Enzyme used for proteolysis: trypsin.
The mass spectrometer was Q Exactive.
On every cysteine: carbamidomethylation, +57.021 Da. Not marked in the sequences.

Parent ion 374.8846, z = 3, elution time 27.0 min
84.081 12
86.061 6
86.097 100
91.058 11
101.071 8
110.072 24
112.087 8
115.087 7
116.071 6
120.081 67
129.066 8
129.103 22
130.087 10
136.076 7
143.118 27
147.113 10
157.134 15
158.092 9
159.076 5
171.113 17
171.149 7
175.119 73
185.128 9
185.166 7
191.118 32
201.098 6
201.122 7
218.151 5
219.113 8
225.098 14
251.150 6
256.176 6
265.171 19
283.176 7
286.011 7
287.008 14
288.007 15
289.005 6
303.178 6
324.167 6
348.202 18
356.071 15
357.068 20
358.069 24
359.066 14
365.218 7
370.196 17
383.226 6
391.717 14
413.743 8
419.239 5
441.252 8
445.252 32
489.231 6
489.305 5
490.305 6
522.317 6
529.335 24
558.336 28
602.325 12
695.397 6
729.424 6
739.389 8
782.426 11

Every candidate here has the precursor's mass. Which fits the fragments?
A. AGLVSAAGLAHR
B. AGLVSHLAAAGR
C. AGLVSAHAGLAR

The answer is B. Matching b and y ions: 7 for A, 10 for B and 7 for C.

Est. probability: 0.99
Interpreted peaks:
mz,ion
86.097,immonium L/I
175.119,y1
445.252,y5
558.336,y6
110.072,immonium H
348.202,y7++
391.717,y8++
782.426,y8
158.092,y1-NH3
441.252,y9++
112.087,immonium R-NH3
129.066,b2
101.071,a2
303.178,y3
695.397,y7
324.167,VSH internal